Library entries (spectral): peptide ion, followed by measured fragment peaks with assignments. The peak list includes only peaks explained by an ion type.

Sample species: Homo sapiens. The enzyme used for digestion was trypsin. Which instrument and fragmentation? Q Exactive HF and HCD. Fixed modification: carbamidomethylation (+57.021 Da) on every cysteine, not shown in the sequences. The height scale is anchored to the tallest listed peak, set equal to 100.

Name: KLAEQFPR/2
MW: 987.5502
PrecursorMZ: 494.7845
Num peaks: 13
120.081 5 imm. F
158.092 4 y1-17
175.119 23 y1
242.185 12 b2
255.146 8 y2-17
272.171 8 y2
314.170 6 int LAE
419.237 4 y3
486.269 10 precursor-17^2
547.300 14 y4
676.341 16 y5
747.380 100 y6
860.461 59 y7
Posterior probability: 99%

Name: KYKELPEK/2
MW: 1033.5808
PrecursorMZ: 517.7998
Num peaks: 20
129.102 100 y1-18
130.086 14 y1-17
136.076 6 imm. Y
147.113 36 y1
258.144 13 y2-18
276.156 6 y2
292.165 11 b2
355.195 7 y3-18
371.231 8 int KEL
373.208 54 y3
453.752 5 y7^2
486.293 11 y4
508.789 6 precursor-18^2
509.280 18 precursor-17^2
597.315 7 y5-18
615.331 12 y5
662.385 7 b5
743.432 28 y6
888.469 12 b7
906.497 44 y7
Posterior probability: 99%

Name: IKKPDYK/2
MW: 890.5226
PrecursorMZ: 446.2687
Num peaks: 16
129.102 100 y1-18
130.086 5 y1-17
136.075 4 imm. Y
147.113 13 y1
242.185 11 b2
292.166 5 y2-18
310.176 44 y2
370.280 3 b3
389.726 11 y6^2
425.201 2 y3
504.246 6 y4-18
522.256 33 y4
582.358 13 b5
632.344 9 y5-18
650.350 38 y5
745.425 2 b6
Posterior probability: 99%

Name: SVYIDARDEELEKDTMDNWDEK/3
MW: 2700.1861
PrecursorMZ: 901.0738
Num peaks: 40
129.102 68 y1-18
130.087 19 y1-17
136.076 56 imm. Y
147.113 31 y1
159.092 10 imm. W
159.113 100 a2
187.108 39 b2
258.145 36 y2-18
276.155 48 y2
350.171 30 b3
373.172 8 y3-18
391.181 22 y3
577.262 8 y4
641.278 25 y10^2
691.304 31 y5
705.800 6 y11^2
762.339 10 y12^2
806.328 17 y6
832.396 35 b14^2
839.036 18 y20^3
920.458 11 b8
937.375 15 y7
1005.956 16 b17^2
1038.421 31 y8
1049.497 15 b9
1053.959 8 b18-18^2
1062.469 18 y17^2
1111.478 7 y18-17^2
1119.976 16 y18^2
1135.441 7 y9-18
1136.435 8 y9-17
1153.445 52 y9
1176.508 15 y19^2
1178.532 36 b10
1213.530 29 b20^2
1258.053 42 y20^2
1281.537 20 y10
1291.612 22 b11
1410.584 11 y11
1420.660 44 b12
Posterior probability: 99%